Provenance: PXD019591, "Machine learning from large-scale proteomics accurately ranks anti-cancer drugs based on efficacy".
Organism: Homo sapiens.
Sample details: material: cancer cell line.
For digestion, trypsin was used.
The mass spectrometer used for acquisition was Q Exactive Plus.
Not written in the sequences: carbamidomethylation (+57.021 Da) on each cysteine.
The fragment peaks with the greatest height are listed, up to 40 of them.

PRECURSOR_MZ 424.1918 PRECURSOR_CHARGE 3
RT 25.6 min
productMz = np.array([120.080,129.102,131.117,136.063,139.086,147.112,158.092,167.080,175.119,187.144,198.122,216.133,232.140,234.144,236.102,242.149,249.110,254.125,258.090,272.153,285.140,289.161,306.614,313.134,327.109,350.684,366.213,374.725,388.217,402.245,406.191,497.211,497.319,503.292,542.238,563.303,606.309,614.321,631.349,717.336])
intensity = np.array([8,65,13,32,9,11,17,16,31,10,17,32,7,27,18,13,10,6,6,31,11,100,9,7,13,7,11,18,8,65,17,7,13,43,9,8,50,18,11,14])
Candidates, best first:
1. SKS(ph)PCQTLGGR (confidence 0.90)
2. S(ph)KSPCQTLGGR (confidence 0.10)
The site of the modification is ambiguous.
Mods: phosphorylation on S3
Matched intensity: 44%
Protein: TERF1-interacting nuclear factor 2 (TINF2, Q9BSI4)
Species: Homo sapiens
Precursor neutral mass: 1269.554 Da
Order taken from the database: S1-K2, S3-C5
Annotated peaks for the first candidate:
158.092: y1-17
175.119: y1
198.122: b2-18
216.133: b2
232.140: y2
258.090: internal PC
289.161: y3
402.245: y4
503.292: y5
542.238: b5-98
614.321: y6-17
631.349: y6